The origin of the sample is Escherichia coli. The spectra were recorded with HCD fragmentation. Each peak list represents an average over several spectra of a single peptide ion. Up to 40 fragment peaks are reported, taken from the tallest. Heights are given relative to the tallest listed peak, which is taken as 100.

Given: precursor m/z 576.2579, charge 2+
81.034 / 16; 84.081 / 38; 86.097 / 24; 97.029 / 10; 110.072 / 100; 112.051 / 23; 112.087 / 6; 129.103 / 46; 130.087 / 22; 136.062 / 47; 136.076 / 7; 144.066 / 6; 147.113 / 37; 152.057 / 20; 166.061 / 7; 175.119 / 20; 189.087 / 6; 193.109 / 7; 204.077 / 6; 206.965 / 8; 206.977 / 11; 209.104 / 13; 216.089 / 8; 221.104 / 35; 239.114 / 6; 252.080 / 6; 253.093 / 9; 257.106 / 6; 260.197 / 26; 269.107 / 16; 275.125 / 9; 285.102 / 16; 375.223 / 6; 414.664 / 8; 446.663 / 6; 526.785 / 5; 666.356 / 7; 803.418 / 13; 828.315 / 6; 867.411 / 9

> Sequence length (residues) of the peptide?
It has 9 residues.

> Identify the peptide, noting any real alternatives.
#1 M(+15.99)HHAM(+15.99)HDLK | very high, 99%

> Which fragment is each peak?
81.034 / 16 none; 84.081 / 38 imm. K-NH3; 86.097 / 24 imm. L/I; 97.029 / 10 none; 110.072 / 100 imm. H; 112.051 / 23 none; 112.087 / 6 none; 129.103 / 46 y_1-H2O; 130.087 / 22 y_1-NH3; 136.062 / 47 none; 136.076 / 7 none; 144.066 / 6 none; 147.113 / 37 y_1; 152.057 / 20 none; 166.061 / 7 none; 175.119 / 20 none; 189.087 / 6 none; 193.109 / 7 none; 204.077 / 6 none; 206.965 / 8 none; 206.977 / 11 none; 209.104 / 13 none; 216.089 / 8 none; 221.104 / 35 b_2-CH4SO; 239.114 / 6 none; 252.080 / 6 none; 253.093 / 9 none; 257.106 / 6 a_2; 260.197 / 26 y_2; 269.107 / 16 none; 275.125 / 9 none; 285.102 / 16 b_2; 375.223 / 6 y_3; 414.664 / 8 none; 446.663 / 6 b_7++; 526.785 / 5 none; 666.356 / 7 y_6-CH4SO; 803.418 / 13 y_7-CH4SO; 828.315 / 6 b_7-CH4SO; 867.411 / 9 y_7

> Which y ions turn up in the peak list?
y1, y2, y3 and y7.

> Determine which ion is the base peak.
The identity of the m/z 110.072 peak is imm. H: the immonium ion of histidine.

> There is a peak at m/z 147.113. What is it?
m/z 147.113 is due to y_1, that is, the last residue (K), charge 1+.

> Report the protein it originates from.
Fumarate reductase subunit D (frdD, P0A8Q3), residues 83 to 91.